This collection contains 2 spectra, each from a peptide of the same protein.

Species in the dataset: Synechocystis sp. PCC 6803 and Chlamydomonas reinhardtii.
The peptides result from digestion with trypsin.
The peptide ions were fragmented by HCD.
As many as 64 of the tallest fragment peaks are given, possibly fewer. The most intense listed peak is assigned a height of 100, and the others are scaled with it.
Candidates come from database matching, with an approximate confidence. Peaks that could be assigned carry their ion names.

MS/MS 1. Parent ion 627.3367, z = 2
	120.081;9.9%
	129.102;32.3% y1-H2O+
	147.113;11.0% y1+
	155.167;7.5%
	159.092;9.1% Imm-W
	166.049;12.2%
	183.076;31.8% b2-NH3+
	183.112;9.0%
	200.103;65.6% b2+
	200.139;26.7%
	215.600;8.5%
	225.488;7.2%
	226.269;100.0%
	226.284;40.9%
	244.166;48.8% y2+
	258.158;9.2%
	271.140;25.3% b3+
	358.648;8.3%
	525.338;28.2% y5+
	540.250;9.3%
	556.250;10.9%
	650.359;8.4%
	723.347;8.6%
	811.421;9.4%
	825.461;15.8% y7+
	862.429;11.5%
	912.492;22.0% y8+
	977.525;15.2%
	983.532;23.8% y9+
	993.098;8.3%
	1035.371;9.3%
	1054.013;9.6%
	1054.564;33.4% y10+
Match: AQAASWNPALPK
Confidence: 99%

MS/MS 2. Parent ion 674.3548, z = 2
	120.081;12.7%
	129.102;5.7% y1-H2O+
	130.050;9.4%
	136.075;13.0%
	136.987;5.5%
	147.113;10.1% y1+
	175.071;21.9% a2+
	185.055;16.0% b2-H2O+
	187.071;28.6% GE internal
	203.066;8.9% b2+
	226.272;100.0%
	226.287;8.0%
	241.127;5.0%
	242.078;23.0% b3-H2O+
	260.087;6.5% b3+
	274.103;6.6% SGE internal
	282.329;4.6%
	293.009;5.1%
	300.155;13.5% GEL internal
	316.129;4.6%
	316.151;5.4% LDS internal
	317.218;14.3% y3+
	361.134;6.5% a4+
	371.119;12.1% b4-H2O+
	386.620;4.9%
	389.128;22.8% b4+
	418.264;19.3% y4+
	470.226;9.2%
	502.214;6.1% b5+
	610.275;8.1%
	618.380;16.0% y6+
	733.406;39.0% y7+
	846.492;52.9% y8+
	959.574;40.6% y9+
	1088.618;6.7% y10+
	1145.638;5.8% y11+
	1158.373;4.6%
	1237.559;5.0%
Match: DSGELLDSITAVK
Confidence: 99%

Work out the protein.
Uncharacterized protein (CHLRE_06g301450v5, A0A2K3DR01, Chlamydomonas reinhardtii).

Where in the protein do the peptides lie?
AQAASWNPALPK (369-380), DSGELLDSITAVK (497-509).

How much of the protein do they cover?
Sequence coverage: 25/696 residues, 4%.